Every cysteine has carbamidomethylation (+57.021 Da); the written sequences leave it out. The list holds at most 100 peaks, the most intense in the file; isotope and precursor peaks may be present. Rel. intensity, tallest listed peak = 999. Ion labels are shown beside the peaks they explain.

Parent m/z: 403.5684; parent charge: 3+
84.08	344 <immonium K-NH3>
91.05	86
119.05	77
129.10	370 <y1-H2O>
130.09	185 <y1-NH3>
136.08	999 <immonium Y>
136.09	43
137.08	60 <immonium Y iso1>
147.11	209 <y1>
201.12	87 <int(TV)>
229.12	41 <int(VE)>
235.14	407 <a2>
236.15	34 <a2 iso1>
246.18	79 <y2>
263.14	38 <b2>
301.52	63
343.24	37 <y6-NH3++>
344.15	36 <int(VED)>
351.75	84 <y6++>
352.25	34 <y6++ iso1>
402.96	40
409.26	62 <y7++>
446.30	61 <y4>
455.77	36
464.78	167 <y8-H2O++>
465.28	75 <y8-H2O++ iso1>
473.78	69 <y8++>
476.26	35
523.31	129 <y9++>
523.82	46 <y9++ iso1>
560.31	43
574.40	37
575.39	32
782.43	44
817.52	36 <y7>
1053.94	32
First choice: YVEDKKTVVK
Match probability: 99%
Could also be: n/a
Modified residues: none; Calculated mass: 1207.6812 Da; Error: +1.8 ppm; Matched intensity: 87%; Bonds covered: 7 of 9; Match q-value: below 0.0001; Measured neutral mass: 1207.683 Da; Stretches of unproven order: T7-V8

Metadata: This sample is of Streptomyces peucetius subsp. caesius origin. Enzyme: trypsin. Precursors were fragmented using HCD; instrument: Q Exactive HF.